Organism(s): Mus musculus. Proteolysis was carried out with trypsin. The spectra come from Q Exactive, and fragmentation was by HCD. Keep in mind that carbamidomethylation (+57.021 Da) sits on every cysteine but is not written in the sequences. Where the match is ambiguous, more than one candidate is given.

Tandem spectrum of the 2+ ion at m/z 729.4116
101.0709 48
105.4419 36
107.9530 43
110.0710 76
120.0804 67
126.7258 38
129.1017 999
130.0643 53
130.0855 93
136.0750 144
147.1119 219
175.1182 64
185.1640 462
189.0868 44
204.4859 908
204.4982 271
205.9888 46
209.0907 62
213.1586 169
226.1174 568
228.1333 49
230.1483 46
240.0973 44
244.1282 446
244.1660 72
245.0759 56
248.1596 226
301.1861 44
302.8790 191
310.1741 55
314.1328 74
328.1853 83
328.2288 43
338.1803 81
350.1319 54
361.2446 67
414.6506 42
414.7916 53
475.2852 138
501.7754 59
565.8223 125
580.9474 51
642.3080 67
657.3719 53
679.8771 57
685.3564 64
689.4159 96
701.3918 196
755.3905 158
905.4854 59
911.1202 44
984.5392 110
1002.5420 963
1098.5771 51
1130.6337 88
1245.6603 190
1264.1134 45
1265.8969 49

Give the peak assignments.
ion	m/z
y1-H2O	129.1017
y1-NH3	130.0855
y1	147.1119
a2	185.1640
b2	213.1586
y2-H2O	230.1483
y2	248.1596
b3-H2O	310.1741
internal PTD	314.1328
b3	328.1853
y3	361.2446
y4	475.2852
y9++	501.7754
y10++	565.8223
internal PTDTLN	642.3080
y12++	679.8771
y6	689.4159
y8	905.4854
y9-H2O	984.5392
y9	1002.5420
y10	1130.6337
y11	1245.6603

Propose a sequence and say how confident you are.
{"VIDKPTDTLNITK": "99%"}

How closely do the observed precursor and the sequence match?
-3.5 ppm, based on a calculated m/z of 729.4141.

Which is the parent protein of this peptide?
Titin (Ttn, A2ASS6), residues 17227 to 17239.

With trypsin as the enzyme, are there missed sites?
No.

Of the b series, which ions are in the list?
b2 and b3.